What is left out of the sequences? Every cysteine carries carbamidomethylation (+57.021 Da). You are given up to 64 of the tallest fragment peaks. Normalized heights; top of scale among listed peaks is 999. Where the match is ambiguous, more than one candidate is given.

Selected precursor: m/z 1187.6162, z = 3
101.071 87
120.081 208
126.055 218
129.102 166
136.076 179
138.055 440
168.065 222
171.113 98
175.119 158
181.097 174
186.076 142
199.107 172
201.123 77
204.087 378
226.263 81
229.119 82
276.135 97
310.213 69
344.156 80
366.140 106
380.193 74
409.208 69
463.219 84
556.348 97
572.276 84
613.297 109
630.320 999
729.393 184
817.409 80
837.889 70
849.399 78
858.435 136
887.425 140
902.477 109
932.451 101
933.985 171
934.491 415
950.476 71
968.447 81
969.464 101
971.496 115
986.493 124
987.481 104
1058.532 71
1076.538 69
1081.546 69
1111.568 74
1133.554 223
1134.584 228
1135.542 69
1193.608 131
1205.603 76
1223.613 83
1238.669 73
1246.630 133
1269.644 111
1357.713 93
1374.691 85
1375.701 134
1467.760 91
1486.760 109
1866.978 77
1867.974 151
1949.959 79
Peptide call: LDPTYTSATLLFQKDPPANIQLFQEVPNGQSK 90%
Calculated monoisotopic mass: 3559.8199 Da
Error: +1.9 ppm
Explained intensity: 44%
Backbone bonds with an ion: 10 of 31
Observed mass: 3559.827 Da
Residues whose order the peaks leave open: L1-D2, P3-A8, T9-D15, P16-I20, P27-K32
Peaks accounted for:
- immonium Q, 101.071
- immonium F, 120.081
- y1-H2O, 129.102
- immonium Y, 136.076
- a2, 201.123
- b2, 229.119
- internal PPAN, 380.193
- b4-H2O, 409.208
- internal PTYT, 463.219
- b5-H2O, 572.276
- y6-NH3, 613.297
- y6, 630.320
- y7, 729.393
- b8, 849.399
- y8, 858.435
- b9-H2O, 932.451
- y17(2+), 933.985
- y9-NH3, 969.464
- b18-H2O(2+), 971.496
- y9, 986.493
- y10, 1133.554
- y11, 1246.630
- y12, 1374.691
- y12 iso1, 1375.701
- y17, 1866.978
- y17 iso1, 1867.974

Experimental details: Peptides were produced with trypsin as the protease. Instrument: Orbitrap Exploris 480.